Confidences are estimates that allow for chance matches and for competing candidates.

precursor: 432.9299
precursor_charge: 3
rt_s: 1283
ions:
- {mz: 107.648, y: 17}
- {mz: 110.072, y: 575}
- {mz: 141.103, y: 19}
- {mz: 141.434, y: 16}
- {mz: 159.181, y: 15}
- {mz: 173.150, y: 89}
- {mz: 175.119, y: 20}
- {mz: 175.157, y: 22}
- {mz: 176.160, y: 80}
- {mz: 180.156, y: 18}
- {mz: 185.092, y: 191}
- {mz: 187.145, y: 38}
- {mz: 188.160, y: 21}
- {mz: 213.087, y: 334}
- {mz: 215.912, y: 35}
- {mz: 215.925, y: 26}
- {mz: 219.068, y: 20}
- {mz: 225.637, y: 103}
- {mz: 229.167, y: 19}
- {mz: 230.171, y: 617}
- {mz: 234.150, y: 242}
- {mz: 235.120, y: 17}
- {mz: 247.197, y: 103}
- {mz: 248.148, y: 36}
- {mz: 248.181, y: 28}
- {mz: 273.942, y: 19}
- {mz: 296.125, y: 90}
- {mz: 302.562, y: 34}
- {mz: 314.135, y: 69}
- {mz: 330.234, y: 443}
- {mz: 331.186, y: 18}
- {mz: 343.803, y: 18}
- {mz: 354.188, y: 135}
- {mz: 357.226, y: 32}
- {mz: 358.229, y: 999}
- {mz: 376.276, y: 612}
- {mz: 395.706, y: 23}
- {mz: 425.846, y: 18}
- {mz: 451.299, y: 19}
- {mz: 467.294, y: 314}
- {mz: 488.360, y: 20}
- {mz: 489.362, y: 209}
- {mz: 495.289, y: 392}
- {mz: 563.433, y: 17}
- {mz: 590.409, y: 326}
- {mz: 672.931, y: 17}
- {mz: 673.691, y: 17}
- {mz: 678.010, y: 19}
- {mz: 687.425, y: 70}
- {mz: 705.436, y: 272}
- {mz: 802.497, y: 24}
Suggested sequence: [+229.1629]-QHPDTLK[+229.1629] (prob. 50%); alternatively [+229.1629]-QHPDTIK[+229.1629] (prob. 50%)
Leucine and isoleucine cannot be told apart here.
Measured neutral mass: 1295.768 Da
Peak labels for the leading candidate: 376.276 [y1], 489.362 [y2], 590.409 [y3], 705.436 [y4], 358.229 [b1], 495.289 [b2], 248.148 [b2^2], 354.188 [b4^2], 687.425 [y4-18], 395.706 [b5-18^2], 330.234 [a1], 467.294 [a2], 185.092 [internal PD-28], 213.087 [internal PD], 235.120 [internal HP], 296.125 [internal PDT-18], 314.135 [internal PDT], 110.072 [imm H], 230.171 [tag ion]

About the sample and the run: Sample source (organism): Mus musculus. Sample details: material: skeletal muscle. Digestion: trypsin. Recorded on Q Exactive HF.